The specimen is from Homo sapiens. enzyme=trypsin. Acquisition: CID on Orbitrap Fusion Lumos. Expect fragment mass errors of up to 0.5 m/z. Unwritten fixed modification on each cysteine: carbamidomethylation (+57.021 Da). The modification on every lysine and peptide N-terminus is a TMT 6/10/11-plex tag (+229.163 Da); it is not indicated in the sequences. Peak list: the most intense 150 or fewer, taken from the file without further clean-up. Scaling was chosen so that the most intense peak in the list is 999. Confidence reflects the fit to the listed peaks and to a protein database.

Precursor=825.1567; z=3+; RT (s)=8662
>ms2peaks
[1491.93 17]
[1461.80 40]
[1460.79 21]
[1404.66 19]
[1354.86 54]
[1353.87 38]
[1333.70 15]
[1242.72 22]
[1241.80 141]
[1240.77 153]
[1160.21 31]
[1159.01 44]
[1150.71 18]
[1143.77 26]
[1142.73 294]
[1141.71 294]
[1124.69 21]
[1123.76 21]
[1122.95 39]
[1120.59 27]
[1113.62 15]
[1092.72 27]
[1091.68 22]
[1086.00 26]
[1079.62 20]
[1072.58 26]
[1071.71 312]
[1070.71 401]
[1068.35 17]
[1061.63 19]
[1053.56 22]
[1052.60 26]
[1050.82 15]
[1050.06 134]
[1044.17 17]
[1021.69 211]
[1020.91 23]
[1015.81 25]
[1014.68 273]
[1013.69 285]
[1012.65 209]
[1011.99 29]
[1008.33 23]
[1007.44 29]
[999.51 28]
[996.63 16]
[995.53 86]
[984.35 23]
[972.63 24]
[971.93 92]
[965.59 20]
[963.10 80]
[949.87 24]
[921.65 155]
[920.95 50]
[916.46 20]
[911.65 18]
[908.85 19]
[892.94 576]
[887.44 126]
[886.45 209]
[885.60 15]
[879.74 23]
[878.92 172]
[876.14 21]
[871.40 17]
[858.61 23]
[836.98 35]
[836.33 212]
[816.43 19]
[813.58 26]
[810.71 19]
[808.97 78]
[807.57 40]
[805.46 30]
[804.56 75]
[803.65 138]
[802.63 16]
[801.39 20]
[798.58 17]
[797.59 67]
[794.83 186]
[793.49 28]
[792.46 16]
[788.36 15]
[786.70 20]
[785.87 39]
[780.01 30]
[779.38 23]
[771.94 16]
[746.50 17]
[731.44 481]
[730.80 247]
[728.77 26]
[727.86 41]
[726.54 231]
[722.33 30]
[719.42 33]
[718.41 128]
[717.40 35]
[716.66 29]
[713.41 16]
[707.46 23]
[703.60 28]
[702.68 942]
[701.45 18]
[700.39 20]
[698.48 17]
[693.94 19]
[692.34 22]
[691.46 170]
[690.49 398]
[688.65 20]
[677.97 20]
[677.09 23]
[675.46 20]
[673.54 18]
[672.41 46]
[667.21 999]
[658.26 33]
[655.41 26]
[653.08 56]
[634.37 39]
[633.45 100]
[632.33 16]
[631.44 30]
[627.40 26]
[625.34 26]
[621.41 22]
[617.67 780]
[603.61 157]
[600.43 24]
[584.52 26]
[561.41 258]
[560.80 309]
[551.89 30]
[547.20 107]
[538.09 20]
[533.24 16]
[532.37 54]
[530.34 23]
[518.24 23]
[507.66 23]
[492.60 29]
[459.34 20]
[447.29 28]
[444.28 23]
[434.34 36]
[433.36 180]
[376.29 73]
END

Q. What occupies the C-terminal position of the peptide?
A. It is lysine (K).

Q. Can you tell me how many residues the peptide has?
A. 22 amino acid residues.

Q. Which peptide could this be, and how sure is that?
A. SAAATSPAPHLVAGPLLGTVGK (confidence 99%)

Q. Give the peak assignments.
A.
y1 376.29
y2 433.36
y2 13C 434.34
b3 459.34
b4 530.34
y3 532.37
y3 13C 533.24
b10^2 560.80
b11^2 617.67
b5 631.44
b5 13C 632.33
y4 633.45
y4 13C 634.37
b12^2 667.21
y5 690.49
y5 13C 691.46
b13^2 702.68
b6 718.41
b6 13C 719.42
b14^2 730.80
y14^2 794.83
y6 803.65
y6 13C 804.56
b16^2 836.33
y16^2 878.92
b8 886.45
b8 13C 887.44
b17^2 892.94
y18^2 972.63
y8 1013.69
b21^2 1050.06
y9 1070.71
y9 13C 1071.71
b10 1120.59
y10 1141.71
y11 1240.77
y11 13C 1241.80
y12 1353.87
b14 1460.79